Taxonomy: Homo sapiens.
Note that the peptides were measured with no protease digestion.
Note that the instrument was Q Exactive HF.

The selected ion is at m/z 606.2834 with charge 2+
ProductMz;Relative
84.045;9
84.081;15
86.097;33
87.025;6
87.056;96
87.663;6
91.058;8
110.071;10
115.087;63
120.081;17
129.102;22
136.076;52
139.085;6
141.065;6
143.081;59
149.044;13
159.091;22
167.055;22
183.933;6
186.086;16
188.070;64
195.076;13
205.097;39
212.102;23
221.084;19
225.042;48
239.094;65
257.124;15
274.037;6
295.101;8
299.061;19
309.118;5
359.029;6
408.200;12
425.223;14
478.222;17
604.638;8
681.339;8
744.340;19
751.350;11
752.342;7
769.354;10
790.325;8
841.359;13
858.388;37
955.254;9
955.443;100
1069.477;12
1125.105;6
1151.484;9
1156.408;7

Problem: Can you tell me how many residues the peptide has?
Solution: The peptide has 10 residues.

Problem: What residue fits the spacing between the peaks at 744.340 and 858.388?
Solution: Measured gap 114.048 versus residue mass 114.043: a match to asparagine (N).

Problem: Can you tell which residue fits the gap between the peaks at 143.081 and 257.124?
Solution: The two peaks differ by 114.043; this matches asparagine (N), residue mass 114.043.

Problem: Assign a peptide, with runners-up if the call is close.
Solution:
  AANPNGRYYW [confident]

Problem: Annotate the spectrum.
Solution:
- immonium N, 87.06
- a2, 115.09
- immonium Y, 136.08
- b2, 143.08
- immonium W, 159.09
- AN internal, 186.09
- y1, 205.10
- NP internal, 212.10
- b3, 257.12
- PNGR internal, 425.22
- y7^2, 478.22
- b7, 681.34
- y5, 744.34
- PNGRYY internal, 751.35
- y6-NH3, 841.36
- y6, 858.39
- y7, 955.44
- y8, 1069.48

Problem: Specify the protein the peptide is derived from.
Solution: Fibrinogen beta chain (FGB, P02675), residues 439 to 448.

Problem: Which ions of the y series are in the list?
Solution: y1, y5, y6, y7 and y8.

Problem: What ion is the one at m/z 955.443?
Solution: m/z 955.443 = y7; the last 7 residues (PNGRYYW), charge 1+.

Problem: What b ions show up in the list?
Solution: b2, b3 and b7.